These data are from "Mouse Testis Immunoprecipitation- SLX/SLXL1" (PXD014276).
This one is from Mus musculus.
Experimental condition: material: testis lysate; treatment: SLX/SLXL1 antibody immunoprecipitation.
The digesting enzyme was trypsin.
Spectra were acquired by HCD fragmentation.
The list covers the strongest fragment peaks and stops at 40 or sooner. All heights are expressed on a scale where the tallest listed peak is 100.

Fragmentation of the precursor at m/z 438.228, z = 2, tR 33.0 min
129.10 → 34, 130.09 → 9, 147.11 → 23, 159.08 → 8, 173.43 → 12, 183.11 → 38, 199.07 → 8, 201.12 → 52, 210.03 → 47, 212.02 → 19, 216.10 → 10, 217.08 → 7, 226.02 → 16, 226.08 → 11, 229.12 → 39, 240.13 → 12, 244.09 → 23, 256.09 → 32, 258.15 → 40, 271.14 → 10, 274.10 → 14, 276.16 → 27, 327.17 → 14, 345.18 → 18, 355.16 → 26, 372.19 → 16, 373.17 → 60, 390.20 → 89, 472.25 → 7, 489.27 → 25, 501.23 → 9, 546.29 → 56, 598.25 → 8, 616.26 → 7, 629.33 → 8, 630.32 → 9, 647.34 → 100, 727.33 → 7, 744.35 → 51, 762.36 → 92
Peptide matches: {"IDTGVNEK": "99%"}
Modifications: none
Monoisotopic mass: 874.4396 Da
Share of listed intensity explained: 79%
Protein: Pericentriolar material 1 protein (Pcm1, Q9R0L6)
Protein positions: 720-727
Organism: Mus musculus
Observed mass: 874.441 Da
Order not fixed by the main ion series: none
Fragment matches: 147.11 (y1), 276.16 (y2), 390.20 (y3), 489.27 (y4), 546.29 (y5), 647.34 (y6), 762.36 (y7), 229.12 (b2), 129.10 (y1-H2O), 130.09 (y1-NH3), 258.15 (y2-H2O), 372.19 (y3-H2O), 373.17 (y3-NH3), 472.25 (y4-NH3), 629.33 (y6-H2O), 630.32 (y6-NH3), 744.35 (y7-H2O), 201.12 (a2), 159.08 (internal TG), 199.07 (internal DT-H2O), 216.10 (internal NE-CO), 217.08 (internal DT), 226.08 (internal NE-H2O), 244.09 (internal NE), 256.09 (internal DTG-H2O), 271.14 (internal GVN), 274.10 (internal DTG)